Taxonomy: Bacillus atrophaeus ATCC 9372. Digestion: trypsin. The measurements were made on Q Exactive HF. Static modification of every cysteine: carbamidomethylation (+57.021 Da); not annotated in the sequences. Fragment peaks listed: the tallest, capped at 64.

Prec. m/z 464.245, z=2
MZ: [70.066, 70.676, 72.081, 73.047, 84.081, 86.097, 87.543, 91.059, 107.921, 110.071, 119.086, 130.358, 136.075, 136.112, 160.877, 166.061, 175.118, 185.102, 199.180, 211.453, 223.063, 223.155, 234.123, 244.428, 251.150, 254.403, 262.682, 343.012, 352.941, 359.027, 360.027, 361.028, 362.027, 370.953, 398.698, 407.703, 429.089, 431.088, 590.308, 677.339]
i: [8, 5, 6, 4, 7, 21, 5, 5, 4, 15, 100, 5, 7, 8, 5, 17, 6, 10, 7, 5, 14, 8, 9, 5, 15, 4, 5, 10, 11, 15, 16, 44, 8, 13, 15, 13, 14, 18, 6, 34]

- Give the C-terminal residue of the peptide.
  R, that is, arginine.

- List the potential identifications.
  IHSGMVAGR 99%

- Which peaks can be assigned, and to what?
  72.08 [immonium V], 86.10 [immonium L/I], 110.07 [immonium H], 175.12 [y1], 223.16 [a2], 251.15 [b2], 398.70 [y8-18^2+], 407.70 [y8^2+], 590.31 [y6], 677.34 [y7]

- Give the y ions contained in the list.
  y1, y6, y7 and y8.

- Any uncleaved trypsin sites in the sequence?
  None.

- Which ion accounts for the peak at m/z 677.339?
  The peak at m/z 677.339 is the ion y7, which here means the last 7 residues (SGMVAGR), charge 1+.

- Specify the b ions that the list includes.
  b2.